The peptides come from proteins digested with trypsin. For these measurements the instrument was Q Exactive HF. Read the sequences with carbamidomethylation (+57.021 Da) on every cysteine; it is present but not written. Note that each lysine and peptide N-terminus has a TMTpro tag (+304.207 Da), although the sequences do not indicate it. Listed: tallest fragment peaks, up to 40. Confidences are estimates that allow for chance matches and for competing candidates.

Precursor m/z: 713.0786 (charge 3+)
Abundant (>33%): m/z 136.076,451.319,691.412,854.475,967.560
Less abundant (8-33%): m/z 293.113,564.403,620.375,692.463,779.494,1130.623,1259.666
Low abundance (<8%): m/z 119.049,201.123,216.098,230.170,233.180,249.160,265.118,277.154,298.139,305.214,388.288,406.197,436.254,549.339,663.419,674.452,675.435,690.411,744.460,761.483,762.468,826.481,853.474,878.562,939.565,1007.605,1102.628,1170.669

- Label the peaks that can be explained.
  451.319: y1 | 564.403: y2 | 692.463: y3 | 779.494: y4 | 878.562: y5 | 1007.605: y6 | 1170.669: y7 | 436.254: b1 | 549.339: b2 | 620.375: b3 | 691.412: b4 | 854.475: b5 | 967.560: b6 | 1130.623: b7 | 1259.666: b8 | 674.452: y3-H2O | 675.435: y3-NH3 | 761.483: y4-H2O | 762.468: y4-NH3 | 663.419: a4 | 826.481: a5 | 939.565: a6 | 1102.628: a7 | 216.098: int SQ | 249.160: int YL-CO | 265.118: int YE-CO | 277.154: int YL | 293.113: int YE | 406.197: int LYE | 136.076: imm(Y) | 305.214: whole tag

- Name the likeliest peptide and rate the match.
  MLAAYLYEVSQLK (0.99)

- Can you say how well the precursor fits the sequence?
  m/z calculated: 713.0789. Resulting error: -0.5 ppm.

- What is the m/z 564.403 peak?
  m/z 564.403 is identified as y2, representing the last 2 residues (LK), charge 1+.